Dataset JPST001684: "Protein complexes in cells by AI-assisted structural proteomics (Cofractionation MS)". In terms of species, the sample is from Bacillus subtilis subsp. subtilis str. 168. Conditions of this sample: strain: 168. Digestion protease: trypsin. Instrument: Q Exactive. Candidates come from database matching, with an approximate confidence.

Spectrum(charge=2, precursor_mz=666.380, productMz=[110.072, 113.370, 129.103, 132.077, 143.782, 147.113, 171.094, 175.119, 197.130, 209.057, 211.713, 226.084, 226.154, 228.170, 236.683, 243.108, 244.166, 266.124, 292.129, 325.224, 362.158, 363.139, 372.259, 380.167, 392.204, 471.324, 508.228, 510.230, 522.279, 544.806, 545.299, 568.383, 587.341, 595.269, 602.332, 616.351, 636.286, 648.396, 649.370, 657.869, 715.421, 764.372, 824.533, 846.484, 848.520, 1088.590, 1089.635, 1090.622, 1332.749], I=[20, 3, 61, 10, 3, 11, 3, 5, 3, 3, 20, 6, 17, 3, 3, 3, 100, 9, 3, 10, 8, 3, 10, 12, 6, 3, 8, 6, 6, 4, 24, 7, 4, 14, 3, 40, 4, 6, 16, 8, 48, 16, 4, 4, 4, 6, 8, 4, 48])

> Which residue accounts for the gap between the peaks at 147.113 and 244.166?
Gap of 97.053 observed, consistent with residue mass 97.053 for proline (P).

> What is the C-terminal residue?
K, lysine.

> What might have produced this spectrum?
NQHQQKPVKPK - 99%

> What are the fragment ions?
H immonium 110.072, y1-H2O 129.103, y1 147.113, b2-NH3 226.084, y2-H2O 226.154, b2 243.108, y2 244.166, int(KPV) 325.224, b3-H2O 362.158, b3-NH3 363.139, y3 372.259, b3 380.167, y4 471.324, b4 508.228, int(HQQK) 522.279, b9^2 544.806, y5 568.383, b5 636.286, precursor-NH3^2 657.869, b6 764.372, y7 824.533, b9 1088.590, y9 1089.635